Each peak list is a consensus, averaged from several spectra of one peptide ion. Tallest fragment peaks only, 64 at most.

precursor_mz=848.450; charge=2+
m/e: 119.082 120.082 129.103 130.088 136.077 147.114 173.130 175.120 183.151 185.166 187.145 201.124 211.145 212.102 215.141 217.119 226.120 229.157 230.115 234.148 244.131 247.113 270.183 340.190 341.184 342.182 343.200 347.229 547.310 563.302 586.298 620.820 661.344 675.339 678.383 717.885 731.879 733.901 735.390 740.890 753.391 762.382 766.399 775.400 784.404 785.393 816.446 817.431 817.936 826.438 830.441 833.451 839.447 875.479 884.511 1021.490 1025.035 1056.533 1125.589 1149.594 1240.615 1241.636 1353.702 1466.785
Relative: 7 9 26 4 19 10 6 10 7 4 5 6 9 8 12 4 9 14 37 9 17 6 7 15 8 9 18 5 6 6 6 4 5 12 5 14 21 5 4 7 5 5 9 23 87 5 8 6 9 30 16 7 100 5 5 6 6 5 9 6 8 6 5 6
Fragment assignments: 147.114 [y1] | 234.148 [y2] | 347.229 [y3] | 547.310 [y5] | 1125.589 [y10] | 563.302 [y10++] | 1240.615 [y11] | 620.820 [y11++] | 1353.702 [y12] | 1466.785 [y13] | 733.901 [y13++] | 230.115 [b2] | 343.200 [b3] | 1021.490 [b9] | 1149.594 [b10] | 675.339 [b12++] | 731.879 [b13++] | 775.400 [b14++] | 129.103 [y1-H2O] | 130.088 [y1-NH3] | 217.119 [y2-NH3] | 212.102 [b2-H2O] | 766.399 [b14-H2O++] | 839.447 [p-H2O++] | 173.130 [int(LS-CO)] | 201.124 [int(LS)] | 1241.636 [y11 isotope]
Peptide call: TQLIDVIAEKAELSK with a potassium ion in place of a proton (+37.956 Da) (unlocalised) (confident)
Protein's organism: Escherichia coli

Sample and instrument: In terms of species, the sample is from Escherichia coli. Fragmentation: HCD.